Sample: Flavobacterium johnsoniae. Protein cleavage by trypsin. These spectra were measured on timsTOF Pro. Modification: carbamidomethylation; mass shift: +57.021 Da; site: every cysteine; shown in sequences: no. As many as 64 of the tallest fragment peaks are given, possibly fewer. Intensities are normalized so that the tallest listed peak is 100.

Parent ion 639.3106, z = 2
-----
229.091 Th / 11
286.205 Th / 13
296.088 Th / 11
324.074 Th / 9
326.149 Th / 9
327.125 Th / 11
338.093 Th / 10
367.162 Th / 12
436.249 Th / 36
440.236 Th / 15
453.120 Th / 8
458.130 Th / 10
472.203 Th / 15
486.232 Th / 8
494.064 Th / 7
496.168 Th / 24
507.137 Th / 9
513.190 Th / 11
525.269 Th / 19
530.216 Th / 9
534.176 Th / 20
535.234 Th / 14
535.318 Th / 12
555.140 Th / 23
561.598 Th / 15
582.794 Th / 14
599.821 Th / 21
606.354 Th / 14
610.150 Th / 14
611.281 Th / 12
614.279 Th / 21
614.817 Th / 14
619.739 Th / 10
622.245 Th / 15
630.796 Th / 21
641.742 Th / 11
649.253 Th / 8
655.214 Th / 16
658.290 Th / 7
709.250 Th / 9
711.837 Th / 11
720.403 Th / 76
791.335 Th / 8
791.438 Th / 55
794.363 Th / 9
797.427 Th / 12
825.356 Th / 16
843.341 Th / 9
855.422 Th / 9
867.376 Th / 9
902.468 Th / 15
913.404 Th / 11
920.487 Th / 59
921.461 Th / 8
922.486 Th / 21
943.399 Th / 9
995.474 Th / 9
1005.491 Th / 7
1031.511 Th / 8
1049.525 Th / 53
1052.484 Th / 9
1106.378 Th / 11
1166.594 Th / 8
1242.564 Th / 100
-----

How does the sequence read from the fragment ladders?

With m/z 639.3106 and charge 2+, the precursor has a neutral mass of 1276.607 Da.

Here is the y series, read from the C-terminus and starting from water plus a proton (19.018):
y 436.249: +417.231 = a gap that this step does not resolve
y 535.318: +99.069 = V
y 606.354: +71.036 = A
y 720.403: +114.049 = N
y 791.438: +71.035 = A
y 920.487: +129.049 = E
y 1049.525: +129.038 = E
The whole peptide (MH+) lies 228.09 above the last y ion, matching a gap that may be M + P, or N + N (this step gives no order)

b series (read from the N-terminus; start 1.007, a proton):
b2 229.091: +228.084 = a gap that may be M + P, or N + N (this step gives no order)
b 913.404: +684.313 = a gap that this step does not resolve
The last b ion falls 346.20 short of MH+ minus water, which corresponds to a gap that this step does not resolve

b 913.404 plus y 436.249 differs from the neutral mass plus two protons by 71.03 = A

That gives <gap 228.084>EEANAVA<gap 346.20>; these steps do not settle the rest.

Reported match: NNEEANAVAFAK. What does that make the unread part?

The gap of 228.084 is NN, calculated 228.086.
The gap of 346.20 is FAK, calculated 346.200.
Calculated mass 1276.605 Da; observed 1276.607 Da.

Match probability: 0.99
Peak identities: y4 436.249 | y5 535.318 | y6 606.354 | y7 720.403 | y8 791.438 | y9 920.487 | y10 1049.525 | y10^2 525.269 | b2 229.091 | b9 913.404 | y9-H2O 902.468 | y10-H2O 1031.511 | precursor-NH3^2 630.796